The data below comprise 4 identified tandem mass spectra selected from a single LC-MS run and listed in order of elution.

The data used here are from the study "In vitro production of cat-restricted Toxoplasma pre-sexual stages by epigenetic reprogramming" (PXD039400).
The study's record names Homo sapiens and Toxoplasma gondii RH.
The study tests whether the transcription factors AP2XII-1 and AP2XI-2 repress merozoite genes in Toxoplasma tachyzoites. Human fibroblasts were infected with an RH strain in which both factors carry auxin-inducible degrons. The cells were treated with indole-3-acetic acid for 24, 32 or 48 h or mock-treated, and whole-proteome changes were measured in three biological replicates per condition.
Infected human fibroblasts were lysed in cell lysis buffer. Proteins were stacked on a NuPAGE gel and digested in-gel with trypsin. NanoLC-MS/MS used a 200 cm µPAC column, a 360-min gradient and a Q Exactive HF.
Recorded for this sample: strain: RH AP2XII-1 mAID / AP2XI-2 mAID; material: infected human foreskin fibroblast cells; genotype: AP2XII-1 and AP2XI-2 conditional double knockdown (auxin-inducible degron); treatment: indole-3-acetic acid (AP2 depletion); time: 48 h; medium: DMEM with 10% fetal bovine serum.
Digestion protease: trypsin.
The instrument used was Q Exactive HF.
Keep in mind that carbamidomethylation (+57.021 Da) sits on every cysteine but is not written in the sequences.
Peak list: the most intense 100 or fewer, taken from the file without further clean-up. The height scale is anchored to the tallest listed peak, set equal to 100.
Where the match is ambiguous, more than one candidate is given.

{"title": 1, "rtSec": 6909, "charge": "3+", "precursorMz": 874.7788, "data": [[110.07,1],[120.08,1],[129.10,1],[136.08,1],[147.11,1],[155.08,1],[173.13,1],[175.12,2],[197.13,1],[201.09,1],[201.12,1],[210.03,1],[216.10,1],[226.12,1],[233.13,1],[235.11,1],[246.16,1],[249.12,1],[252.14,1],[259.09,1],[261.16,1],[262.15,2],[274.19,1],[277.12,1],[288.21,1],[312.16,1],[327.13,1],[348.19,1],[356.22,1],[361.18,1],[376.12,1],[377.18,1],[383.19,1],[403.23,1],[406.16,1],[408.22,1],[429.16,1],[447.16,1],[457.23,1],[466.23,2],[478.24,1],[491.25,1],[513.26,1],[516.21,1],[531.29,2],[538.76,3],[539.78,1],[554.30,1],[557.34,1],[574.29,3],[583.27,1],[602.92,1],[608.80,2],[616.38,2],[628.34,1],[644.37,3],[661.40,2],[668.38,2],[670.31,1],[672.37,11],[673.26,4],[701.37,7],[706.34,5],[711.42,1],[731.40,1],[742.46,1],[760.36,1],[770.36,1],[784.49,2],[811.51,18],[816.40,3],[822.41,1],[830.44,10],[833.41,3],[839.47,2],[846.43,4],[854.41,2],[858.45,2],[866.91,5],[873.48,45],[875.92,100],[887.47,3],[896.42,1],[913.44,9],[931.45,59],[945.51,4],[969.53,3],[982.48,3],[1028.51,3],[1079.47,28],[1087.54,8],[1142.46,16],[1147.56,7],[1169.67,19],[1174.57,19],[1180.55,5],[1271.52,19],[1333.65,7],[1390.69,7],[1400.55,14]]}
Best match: SVPPHIQQPDYALSGVPQSELDSR isolated at M+2
Match confidence: 90%
Intensity explained: 24% | Bonds covered: 9 of 23 | Observed mass: 2621.315 Da (M+2 peak)
Fragment assignments:
110.07: imm. H
136.08: imm. Y
175.12: y1+
262.15: y2+
348.19: internal-YAL
377.18: y3+
457.23: y8-H2O++
466.23: y8++
701.37: internal-PPHIQQ
706.34: y6+
887.47: b8+
913.44: y8-H2O+
931.45: y8+
1087.54: y10+
1174.57: y11+
1333.65: b12+

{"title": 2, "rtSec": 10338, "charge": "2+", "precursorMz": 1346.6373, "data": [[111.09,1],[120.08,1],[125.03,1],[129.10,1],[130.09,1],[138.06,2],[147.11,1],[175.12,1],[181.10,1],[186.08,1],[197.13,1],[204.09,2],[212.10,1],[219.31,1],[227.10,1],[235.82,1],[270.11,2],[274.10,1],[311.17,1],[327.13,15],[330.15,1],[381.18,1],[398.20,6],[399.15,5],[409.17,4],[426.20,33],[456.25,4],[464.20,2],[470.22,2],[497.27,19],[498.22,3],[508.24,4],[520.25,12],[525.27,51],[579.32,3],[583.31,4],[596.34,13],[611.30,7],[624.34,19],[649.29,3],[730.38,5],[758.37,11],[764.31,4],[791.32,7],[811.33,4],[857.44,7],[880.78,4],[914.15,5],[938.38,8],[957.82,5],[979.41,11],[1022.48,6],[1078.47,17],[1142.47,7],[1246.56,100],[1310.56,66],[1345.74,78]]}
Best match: VPNDVVPGDEVLFPAYSQDEPEM[+15.9949]K isolated at M+1
Match confidence: 90%
Intensity explained: 72% | Bonds covered: 13 of 23 | Observed mass: 2691.260 Da (M+1 peak)
Fragment assignments:
120.08: imm. F
129.10: y1-H2O+
130.09: y1-NH3+
147.11: y1+
197.13: b2+
212.10: internal-PN
227.10: internal-EP
270.11: internal-PGD
311.17: b3+
327.13: internal-PND
398.20: a4+
399.15: internal-PGDE
409.17: b4-NH3+
426.20: b4+
456.25: y4-CH4SO+
497.27: a5+
508.24: b5-NH3+
520.25: y4+
525.27: b5+
596.34: a6+
611.30: internal-PGDEVL
624.34: b6+
649.29: y5+
764.31: y6+
979.41: y8+
1022.48: b10+
1078.47: y9-CH4SO+
1142.47: y9+
1246.56: y11-CH4SO+
1310.56: y11+

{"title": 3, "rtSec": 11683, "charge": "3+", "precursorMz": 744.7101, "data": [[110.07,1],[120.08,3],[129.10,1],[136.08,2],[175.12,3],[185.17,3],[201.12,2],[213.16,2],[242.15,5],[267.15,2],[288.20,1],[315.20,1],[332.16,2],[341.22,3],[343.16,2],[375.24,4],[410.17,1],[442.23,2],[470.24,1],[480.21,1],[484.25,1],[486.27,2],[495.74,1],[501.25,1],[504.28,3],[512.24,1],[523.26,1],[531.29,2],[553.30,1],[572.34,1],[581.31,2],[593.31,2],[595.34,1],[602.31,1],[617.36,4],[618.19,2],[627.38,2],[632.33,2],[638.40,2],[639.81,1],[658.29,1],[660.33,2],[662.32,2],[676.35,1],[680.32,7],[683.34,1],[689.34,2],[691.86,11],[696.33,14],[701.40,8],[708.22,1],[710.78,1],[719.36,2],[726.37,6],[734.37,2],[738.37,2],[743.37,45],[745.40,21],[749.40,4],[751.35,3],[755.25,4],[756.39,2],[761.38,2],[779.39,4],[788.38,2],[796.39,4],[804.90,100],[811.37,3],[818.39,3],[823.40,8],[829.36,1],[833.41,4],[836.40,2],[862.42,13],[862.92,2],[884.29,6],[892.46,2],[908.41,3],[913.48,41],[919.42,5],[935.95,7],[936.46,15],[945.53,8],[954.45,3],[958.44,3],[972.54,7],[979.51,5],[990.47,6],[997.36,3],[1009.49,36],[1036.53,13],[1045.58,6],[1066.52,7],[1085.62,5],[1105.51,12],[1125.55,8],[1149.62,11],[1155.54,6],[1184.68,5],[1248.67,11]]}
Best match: VLFFDPETRPDPDEVLQGR isolated at M+2
Match confidence: 99%
Intensity explained: 45% | Bonds covered: 10 of 18 | Observed mass: 2231.108 Da (M+2 peak)
Fragment assignments:
120.08: imm. F
175.12: y1+
185.17: a2+
213.16: b2+
242.15: internal-LQ
341.22: internal-VLQ
410.17: internal-FFD
523.26: internal-LFFD
593.31: b10-NH3++
632.33: y11-H2O++
683.34: y12-NH3++
691.86: y12++
696.33: internal-PETRPD
701.40: y6+
738.37: parent-NH3+++
756.39: y13++
796.39: y14-NH3++
804.90: y14++
862.42: y15++
862.92: y15++ M+1
913.48: y8+
935.95: y16++
1009.49: y17++
1125.55: y10+

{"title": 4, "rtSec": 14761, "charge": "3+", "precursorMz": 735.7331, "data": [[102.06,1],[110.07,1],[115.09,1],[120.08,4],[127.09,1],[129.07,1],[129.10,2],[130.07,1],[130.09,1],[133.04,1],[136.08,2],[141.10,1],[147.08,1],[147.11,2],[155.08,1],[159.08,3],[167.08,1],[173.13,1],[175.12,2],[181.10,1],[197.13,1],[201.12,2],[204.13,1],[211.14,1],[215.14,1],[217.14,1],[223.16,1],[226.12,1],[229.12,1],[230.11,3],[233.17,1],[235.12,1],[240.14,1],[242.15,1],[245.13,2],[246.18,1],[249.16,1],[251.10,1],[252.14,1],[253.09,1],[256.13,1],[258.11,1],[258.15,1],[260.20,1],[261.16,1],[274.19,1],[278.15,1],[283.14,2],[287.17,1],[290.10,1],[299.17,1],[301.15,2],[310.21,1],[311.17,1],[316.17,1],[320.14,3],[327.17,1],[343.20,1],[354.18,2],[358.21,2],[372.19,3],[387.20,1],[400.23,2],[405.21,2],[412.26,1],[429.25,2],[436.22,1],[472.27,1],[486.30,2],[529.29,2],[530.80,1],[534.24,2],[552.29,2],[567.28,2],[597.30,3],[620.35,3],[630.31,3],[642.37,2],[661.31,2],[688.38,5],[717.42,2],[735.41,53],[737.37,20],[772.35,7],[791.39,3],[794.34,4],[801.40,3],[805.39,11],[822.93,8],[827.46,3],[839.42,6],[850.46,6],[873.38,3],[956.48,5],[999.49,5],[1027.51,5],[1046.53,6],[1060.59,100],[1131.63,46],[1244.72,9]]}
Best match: SAAAAVASSPFLAPLLHAEAGPR isolated at M+1
Match confidence: 90%
Intensity explained: 53% | Bonds covered: 10 of 22 | Observed mass: 2204.177 Da (M+1 peak)
Fragment assignments:
102.06: imm. E
110.07: imm. H
120.08: imm. F
127.09: internal-GP-CO
129.07: internal-AG
155.08: internal-GP
175.12: y1+
211.14: internal-PL
217.14: internal-PF-CO
226.12: internal-AGP
230.11: b3+
233.17: internal-FL-CO
240.14: internal-VAS-H2O
242.15: internal-AAV
245.13: internal-PF
258.11: internal-EAG
258.15: internal-VAS
261.16: internal-FL
283.14: b4-H2O+
301.15: b4+
354.18: b5-H2O+
358.21: internal-PFL
372.19: b5+
400.23: y4+
429.25: internal-PFLA
530.80: y10++
737.37: y7+
850.46: y8+
1060.59: y10+
1131.63: y11+
1244.72: y12+